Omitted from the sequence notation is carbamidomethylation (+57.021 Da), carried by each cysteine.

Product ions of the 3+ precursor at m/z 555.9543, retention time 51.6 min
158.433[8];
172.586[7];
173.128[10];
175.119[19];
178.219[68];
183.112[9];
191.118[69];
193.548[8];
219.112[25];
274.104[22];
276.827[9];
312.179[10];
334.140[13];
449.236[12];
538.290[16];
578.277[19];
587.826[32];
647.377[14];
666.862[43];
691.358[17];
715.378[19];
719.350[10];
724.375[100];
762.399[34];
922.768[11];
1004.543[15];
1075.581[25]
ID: AFDSAVAK(+114.04)ALEHHR (99%)
Modified residues: a diglycine remnant of ubiquitin on K8
Elemental formula: C72H112N24O22
Bonds covered: 11 of 13
From protein: MICOS complex subunit MIC60 (IMMT, Q16891)
Location: 444-457
Observed mass: 1664.841 Da
Assigned peaks: 175.12 y1, 191.12 a2, 219.11 b2, 274.10 internal DSA, 312.18 y2, 334.14 b3, 449.24 y3, 538.29 y8^2, 578.28 y4, 587.83 y9^2, 666.86 y11^2, 691.36 y5, 715.38 y12-H2O^2, 724.38 y12^2, 762.40 y6, 1004.54 y7, 1075.58 y8

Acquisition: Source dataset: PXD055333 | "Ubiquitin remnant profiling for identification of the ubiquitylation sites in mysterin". Taxonomy: Homo sapiens. Experimental condition: strain: HEK293T; material: cells; genotype: mysterin ATPase mutant (K2426A/K2775A) overexpression; extract: K-ε-GG ubiquitin remnant peptide enrichment. The digest was prepared with trypsin. Data were collected with HCD fragmentation on Orbitrap Fusion Lumos.